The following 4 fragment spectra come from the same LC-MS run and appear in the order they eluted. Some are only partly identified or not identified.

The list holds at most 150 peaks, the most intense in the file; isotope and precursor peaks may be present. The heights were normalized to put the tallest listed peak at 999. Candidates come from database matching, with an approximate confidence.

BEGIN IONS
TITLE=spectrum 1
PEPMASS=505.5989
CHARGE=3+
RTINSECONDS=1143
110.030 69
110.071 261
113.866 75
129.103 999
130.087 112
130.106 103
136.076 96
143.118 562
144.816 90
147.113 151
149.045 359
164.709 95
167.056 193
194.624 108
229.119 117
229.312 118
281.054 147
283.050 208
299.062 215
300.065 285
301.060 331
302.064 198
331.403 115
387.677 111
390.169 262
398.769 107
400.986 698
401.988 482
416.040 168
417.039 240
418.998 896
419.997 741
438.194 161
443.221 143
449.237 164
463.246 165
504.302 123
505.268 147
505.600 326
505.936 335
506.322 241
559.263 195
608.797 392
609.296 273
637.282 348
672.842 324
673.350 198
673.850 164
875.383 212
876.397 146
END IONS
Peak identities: [(147.11, "y_1"), (637.28, "y_5"), (387.68, "y_6²⁺"), (875.38, "y_7"), (438.19, "y_7²⁺"), (559.26, "y_9²⁺"), (608.80, "y_10²⁺"), (672.84, "y_11²⁺"), (129.10, "y_1-H2O"), (130.09, "y_1-NH3"), (143.12, "a_2"), (505.60, "precursor³⁺"), (110.07, "imm H"), (130.11, "y_1-H2O isotope"), (505.94, "precursor³⁺ isotope"), (609.30, "y_10²⁺ isotope"), (673.35, "y_11²⁺ isotope"), (673.85, "y_11²⁺ 2nd isotope")]
First choice: GLKVEITHC(+71.04)GQMK, moderate

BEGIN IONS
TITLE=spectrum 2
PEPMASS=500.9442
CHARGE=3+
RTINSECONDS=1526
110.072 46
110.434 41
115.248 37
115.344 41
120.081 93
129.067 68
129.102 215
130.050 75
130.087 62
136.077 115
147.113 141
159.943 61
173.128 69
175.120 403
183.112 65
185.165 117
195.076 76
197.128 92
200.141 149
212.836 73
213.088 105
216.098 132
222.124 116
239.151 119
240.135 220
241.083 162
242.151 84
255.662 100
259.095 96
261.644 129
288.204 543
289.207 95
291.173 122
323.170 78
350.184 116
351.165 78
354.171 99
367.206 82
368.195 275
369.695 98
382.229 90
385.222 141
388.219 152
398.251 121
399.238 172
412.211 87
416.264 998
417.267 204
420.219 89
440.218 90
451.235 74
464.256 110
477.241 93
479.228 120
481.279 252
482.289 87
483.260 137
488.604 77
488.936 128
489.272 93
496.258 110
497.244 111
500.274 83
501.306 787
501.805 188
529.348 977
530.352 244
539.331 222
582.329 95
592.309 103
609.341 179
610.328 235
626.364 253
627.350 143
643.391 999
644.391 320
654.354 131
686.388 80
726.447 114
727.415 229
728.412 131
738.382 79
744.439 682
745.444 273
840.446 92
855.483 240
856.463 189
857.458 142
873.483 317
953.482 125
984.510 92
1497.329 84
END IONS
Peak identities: [(175.12, "y_1"), (288.20, "y_2"), (416.26, "y_3"), (529.35, "y_4"), (643.39, "y_5"), (744.44, "y_6"), (873.48, "y_7"), (686.39, "y_11²⁺"), (385.22, "b_3"), (627.35, "b_5"), (398.25, "y_3-H2O"), (399.24, "y_3-NH3"), (626.36, "y_5-NH3"), (727.42, "y_6-NH3"), (856.46, "y_7-NH3"), (984.51, "y_8-H2O"), (239.15, "b_2-H2O"), (240.14, "b_2-NH3"), (120.08, "b_2-H2O²⁺"), (368.20, "b_3-NH3"), (481.28, "b_4-NH3"), (609.34, "b_5-H2O"), (610.33, "b_5-NH3"), (738.38, "b_6-H2O"), (369.70, "b_6-H2O²⁺"), (420.22, "b_7-H2O²⁺"), (953.48, "b_8-H2O"), (477.24, "b_8-H2O²⁺"), (654.35, "b_11-H2O²⁺"), (216.10, "int(TN)"), (241.08, "int(EE-H2O)"), (242.15, "int(QL)"), (259.10, "int(EE)"), (289.21, "y_2 isotope"), (417.27, "y_3 isotope"), (530.35, "y_4 isotope"), (644.39, "y_5 isotope"), (728.41, "y_6-NH3 isotope"), (745.44, "y_6 isotope")]
First choice: QKQLEETNLQLR as its M+1 isotope, very high

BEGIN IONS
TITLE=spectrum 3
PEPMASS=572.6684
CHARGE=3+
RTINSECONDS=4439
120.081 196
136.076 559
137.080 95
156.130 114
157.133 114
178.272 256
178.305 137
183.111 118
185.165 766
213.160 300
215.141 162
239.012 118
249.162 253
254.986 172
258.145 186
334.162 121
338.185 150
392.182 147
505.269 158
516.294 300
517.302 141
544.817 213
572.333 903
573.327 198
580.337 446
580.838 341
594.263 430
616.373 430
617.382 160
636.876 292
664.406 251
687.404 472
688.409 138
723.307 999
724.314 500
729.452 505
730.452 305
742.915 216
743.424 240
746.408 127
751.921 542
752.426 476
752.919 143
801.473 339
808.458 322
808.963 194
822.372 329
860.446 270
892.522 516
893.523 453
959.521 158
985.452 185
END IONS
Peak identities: [(664.41, "y_5"), (801.47, "y_6"), (544.82, "y_9²⁺"), (580.34, "y_10²⁺"), (636.88, "y_11²⁺"), (687.40, "y_12²⁺"), (751.92, "y_13²⁺"), (808.46, "y_14²⁺"), (213.16, "b_2"), (742.92, "y_13-H2O²⁺"), (185.17, "a_2"), (572.33, "precursor³⁺"), (338.19, "int(SLH)"), (120.08, "imm F"), (580.84, "y_10²⁺ isotope"), (752.43, "y_13²⁺ isotope"), (808.96, "y_14²⁺ isotope")]
First choice: VLETLASSLHTLKFR as its M+1 isotope, very high

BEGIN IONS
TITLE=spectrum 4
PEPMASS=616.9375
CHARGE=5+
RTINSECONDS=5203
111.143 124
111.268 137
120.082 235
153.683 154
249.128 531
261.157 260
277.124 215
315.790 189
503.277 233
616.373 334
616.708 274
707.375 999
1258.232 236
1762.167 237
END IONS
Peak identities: [(707.38, "y_5"), (503.28, "y_8²⁺"), (261.16, "b_2"), (120.08, "imm F")]
First choice: FLPSLVNLHSAHTKLQTWGQIFEKQR as its M+2 isotope, very low; alternatively FLPSLVN(+0.98)LHSAHTKLQTWGQIFEKQR as its M+1 isotope, very low; alternatively FLPSLVNLHSAHTKLQ(+0.98)TWGQIFEKQR as its M+1 isotope, very low

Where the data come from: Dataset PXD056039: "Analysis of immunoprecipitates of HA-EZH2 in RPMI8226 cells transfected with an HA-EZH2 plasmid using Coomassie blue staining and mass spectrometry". Sample species: Homo sapiens. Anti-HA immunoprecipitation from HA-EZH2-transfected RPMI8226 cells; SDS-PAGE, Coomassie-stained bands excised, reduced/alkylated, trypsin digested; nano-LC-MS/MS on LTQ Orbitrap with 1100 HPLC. Conditions of this sample: strain: RPMI8226; material: myeloma cell line immunoprecipitate; genotype: transfected with HA-EZH2 plasmid; treatment: anti-HA immunoprecipitation (bait HA-EZH2); extract: anti-HA immunoprecipitate, SDS-PAGE gel band, trypsin digest. For digestion, trypsin was used. The instrument in this experiment was LTQ Orbitrap; ions were fragmented by HCD.